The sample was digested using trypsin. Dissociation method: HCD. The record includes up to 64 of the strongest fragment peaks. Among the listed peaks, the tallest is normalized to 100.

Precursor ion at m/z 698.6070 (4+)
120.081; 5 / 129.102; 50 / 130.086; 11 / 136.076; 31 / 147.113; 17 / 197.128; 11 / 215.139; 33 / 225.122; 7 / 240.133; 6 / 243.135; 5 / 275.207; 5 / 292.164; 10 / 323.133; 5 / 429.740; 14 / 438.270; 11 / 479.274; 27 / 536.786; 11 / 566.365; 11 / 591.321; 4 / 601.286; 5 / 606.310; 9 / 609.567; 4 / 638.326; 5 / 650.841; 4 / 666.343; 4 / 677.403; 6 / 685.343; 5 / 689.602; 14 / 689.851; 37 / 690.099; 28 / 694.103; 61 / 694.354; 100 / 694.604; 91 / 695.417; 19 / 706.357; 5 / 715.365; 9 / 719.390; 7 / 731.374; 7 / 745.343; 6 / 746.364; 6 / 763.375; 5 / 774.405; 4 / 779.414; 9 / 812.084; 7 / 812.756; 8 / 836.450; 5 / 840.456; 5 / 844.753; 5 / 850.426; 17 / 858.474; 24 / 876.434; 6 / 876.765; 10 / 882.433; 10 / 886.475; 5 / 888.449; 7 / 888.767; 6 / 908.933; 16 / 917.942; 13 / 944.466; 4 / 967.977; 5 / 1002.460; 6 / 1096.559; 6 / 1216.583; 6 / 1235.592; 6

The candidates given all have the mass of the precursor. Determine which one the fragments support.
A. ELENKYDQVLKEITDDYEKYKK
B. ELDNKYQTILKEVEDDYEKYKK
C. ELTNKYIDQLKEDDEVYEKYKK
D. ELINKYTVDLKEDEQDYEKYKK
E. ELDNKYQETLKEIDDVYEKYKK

Candidate E: ELDNKYQETLKEIDDVYEKYKK. Matches among the b and y ions: 12 for A, 14 for B, 12 for C, 10 for D and 22 for E.

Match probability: 0.99
Peak assignments:
147.113,y(1)
275.207,y(2)
438.270,y(3)
566.365,y(4)
695.417,y(5)
858.474,y(6)
429.740,y(6)^2+
479.274,y(7)^2+
536.786,y(8)^2+
650.841,y(10)^2+
715.365,y(11)^2+
779.414,y(12)^2+
886.475,y(14)^2+
591.321,y(14)^3+
1096.559,y(17)^2+
731.374,y(17)^3+
812.084,y(19)^3+
850.426,y(20)^3+
666.343,y(21)^4+
243.135,b(2)
746.364,b(12)^2+
917.942,b(15)^2+
882.433,b(21)^3+
129.102,y(1)-18
130.086,y(1)-17
677.403,y(5)-18
840.456,y(6)-18
706.357,y(11)-18^2+
225.122,b(2)-18
745.343,b(6)-18
1002.460,b(8)-18
1216.583,b(10)-18
908.933,b(15)-18^2+
215.139,a(2)
694.103,parent-18^4+
694.354,parent-17^4+
292.164,internal KY
136.076,immonium Y
694.604,parent-17^4+ isotope